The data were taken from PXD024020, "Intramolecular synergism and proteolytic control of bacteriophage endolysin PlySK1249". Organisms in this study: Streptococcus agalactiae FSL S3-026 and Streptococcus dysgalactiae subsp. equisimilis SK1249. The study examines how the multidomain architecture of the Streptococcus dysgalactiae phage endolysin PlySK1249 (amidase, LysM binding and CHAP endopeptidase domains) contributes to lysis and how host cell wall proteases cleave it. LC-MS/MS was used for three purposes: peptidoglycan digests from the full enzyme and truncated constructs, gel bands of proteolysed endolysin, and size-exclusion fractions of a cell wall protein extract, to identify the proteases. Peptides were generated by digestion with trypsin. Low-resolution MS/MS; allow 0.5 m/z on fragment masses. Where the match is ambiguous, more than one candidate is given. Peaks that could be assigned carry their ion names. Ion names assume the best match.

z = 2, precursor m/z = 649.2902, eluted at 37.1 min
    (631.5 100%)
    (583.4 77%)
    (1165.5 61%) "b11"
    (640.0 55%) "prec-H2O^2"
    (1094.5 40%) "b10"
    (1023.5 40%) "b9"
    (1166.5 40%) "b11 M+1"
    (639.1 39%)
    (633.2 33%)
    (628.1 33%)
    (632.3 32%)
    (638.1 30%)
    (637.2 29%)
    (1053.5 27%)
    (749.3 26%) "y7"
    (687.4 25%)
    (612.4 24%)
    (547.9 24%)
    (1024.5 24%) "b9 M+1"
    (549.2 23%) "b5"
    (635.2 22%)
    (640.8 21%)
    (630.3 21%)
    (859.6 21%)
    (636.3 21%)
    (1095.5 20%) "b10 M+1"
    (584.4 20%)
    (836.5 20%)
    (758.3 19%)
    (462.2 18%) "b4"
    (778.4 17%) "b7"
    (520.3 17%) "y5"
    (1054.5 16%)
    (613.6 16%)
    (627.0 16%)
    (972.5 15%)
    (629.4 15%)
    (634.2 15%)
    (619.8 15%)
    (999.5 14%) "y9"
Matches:
  VAQYSTQNMAAN	90%
Mods: none
Formula: C53H84N16O20S
Mass error: -8.5 ppm
Explained intensity: 35%
Cleavages seen: 7 of 11
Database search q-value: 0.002
Cleavage: one end was not made by the enzyme
Order taken from the database: V1-Q3, T6-Q7, N8-M9